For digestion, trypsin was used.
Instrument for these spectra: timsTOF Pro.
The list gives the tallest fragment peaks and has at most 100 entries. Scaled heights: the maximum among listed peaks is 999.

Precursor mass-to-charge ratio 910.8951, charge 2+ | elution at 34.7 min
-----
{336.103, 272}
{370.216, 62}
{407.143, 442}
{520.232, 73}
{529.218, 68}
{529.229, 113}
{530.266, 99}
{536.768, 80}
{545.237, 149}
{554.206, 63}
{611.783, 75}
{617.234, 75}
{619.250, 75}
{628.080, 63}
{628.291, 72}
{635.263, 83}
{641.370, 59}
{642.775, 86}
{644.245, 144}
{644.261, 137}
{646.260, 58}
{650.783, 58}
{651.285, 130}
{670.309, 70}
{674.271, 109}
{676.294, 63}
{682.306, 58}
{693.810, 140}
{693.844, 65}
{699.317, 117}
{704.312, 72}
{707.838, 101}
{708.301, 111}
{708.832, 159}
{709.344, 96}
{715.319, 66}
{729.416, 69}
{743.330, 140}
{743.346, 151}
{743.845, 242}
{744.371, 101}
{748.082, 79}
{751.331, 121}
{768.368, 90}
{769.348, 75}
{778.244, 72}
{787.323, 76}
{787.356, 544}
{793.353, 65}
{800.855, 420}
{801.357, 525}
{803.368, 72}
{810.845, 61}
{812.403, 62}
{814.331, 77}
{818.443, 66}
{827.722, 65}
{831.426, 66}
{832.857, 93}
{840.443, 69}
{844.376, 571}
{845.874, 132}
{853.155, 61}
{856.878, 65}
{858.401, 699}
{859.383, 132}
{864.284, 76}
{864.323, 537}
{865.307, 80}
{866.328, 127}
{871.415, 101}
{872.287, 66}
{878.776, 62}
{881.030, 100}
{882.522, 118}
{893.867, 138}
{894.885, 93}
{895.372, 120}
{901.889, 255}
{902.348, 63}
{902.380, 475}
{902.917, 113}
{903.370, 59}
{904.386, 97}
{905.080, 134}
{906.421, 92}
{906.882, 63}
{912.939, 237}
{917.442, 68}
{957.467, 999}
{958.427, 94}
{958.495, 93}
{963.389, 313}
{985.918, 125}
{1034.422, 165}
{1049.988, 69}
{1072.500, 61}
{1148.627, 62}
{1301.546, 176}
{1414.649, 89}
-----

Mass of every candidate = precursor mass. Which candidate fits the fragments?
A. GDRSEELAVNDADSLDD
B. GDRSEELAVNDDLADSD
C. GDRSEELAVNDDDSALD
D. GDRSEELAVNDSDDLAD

B

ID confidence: 0.99
Fragment matches: 336.103 y3 | 407.143 y4 | 520.232 y5 | 545.237 b5 | 617.234 y6-H2O | 635.263 y6 | 642.775 b12-NH3²⁺ | 651.285 b12²⁺ | 674.271 b6 | 699.317 b13-NH3²⁺ | 707.838 b13²⁺ | 743.346 b14²⁺ | 743.845 b14²⁺ M+1 | 769.348 b7-H2O | 787.356 b7 | 800.855 b15²⁺ | 801.357 b15²⁺ M+1 | 844.376 b16²⁺ | 858.401 b8 | 864.323 y8 | 901.889 precursor-H2O²⁺ | 902.380 precursor-NH3²⁺ | 957.467 b9 | 963.389 y9 | 1034.422 y10 | 1301.546 b12 | 1414.649 b13